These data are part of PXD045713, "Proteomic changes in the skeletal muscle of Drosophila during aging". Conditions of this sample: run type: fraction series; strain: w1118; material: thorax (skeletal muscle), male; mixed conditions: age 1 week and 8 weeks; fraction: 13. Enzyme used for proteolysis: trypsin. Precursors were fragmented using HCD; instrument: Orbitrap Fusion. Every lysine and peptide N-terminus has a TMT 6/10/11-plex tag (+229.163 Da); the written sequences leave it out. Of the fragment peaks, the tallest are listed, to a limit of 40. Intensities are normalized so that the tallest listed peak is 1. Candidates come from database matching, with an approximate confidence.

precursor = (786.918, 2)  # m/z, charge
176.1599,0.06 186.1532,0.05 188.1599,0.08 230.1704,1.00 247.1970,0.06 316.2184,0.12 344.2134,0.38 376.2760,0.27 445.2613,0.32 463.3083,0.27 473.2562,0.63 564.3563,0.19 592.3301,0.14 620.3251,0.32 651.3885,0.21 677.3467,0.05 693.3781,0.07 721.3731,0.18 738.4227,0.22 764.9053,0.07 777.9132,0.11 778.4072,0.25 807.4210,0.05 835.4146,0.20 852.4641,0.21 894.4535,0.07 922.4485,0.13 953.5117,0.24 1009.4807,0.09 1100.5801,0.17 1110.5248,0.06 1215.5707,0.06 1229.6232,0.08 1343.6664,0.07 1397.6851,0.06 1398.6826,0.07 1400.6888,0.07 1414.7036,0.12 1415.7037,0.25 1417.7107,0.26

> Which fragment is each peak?
230.1704 whole tag
316.2184 a1
344.2134 b1
376.2760 y1
445.2613 a2
463.3083 y2
473.2562 b2
564.3563 y3
592.3301 a3
620.3251 b3
651.3885 y4
693.3781 a4
721.3731 b4
738.4227 y5
777.9132 p-H2O^2+
778.4072 p-NH3^2+
807.4210 a5
835.4146 b5
852.4641 y6
894.4535 a6
922.4485 b6
953.5117 y7
1009.4807 b7
1100.5801 y8
1110.5248 b8
1229.6232 y9

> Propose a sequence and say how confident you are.
NEFTNSSTSK, 0.99

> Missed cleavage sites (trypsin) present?
Missed cleavages: none.

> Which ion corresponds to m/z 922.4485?
The ion b6 accounts for m/z 922.4485: the first 6 residues (NEFTNS), charge 1+.

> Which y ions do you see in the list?
y1, y2, y3, y4, y5, y6, y7, y8 and y9.

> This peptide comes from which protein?
Probable protein phosphatase CG10417 (CG10417, Q7K4Q5), residues 301 to 310.